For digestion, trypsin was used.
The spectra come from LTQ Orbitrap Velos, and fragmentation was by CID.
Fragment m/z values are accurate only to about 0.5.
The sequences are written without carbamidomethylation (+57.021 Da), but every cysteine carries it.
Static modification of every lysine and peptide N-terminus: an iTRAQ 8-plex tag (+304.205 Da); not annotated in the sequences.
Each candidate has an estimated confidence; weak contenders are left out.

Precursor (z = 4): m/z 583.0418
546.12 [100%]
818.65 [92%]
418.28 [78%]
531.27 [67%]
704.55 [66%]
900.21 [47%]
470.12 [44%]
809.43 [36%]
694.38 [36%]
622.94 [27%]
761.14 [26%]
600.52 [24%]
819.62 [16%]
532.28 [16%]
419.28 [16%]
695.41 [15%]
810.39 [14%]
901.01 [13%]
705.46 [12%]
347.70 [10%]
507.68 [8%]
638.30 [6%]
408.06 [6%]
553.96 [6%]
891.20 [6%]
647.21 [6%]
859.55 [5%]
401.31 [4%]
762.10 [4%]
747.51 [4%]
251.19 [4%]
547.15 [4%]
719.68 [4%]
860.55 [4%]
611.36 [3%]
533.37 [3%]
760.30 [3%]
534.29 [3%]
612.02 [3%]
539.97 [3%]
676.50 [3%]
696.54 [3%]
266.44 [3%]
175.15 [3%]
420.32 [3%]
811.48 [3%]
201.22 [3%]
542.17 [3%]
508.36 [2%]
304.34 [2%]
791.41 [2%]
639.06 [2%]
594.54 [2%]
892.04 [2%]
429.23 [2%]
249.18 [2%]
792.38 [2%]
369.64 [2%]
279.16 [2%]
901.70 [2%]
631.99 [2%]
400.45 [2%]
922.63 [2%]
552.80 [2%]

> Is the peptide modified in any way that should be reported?
Nope.

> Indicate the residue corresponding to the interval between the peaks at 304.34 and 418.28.
Peak-to-peak difference 113.94; matches asparagine (N), residue mass 114.04.

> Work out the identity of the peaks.
m/z 175.15: y1 +R
m/z 304.34: y2 +E
m/z 418.28: y3 +N
m/z 531.27: y4 +I
m/z 694.38: y5 +Y
m/z 347.70: y5^2
m/z 809.43: y6 +D
m/z 922.63: y7 +I
m/z 704.55: b9^2
m/z 470.12: b9^3
m/z 761.14: b10^2 +I
m/z 507.68: b10^3
m/z 818.65: b11^2 +D
m/z 900.21: b12^2 +Y
m/z 791.41: y6-18
m/z 859.55: b4-18
m/z 600.52: b12^3 or b2-17
m/z 419.28: y3 isotope
m/z 532.28: y4 isotope
m/z 695.41: y5 isotope
m/z 810.39: y6 isotope

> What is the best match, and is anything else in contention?
RRPYNDDADIDYINER
Confidence: 99%

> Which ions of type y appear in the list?
y1, y2, y3, y4, y5, y6 and y7.

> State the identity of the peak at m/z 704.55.
m/z 704.55 represents b9^2, namely the first 9 residues (RRPYNDDAD), charge 2+.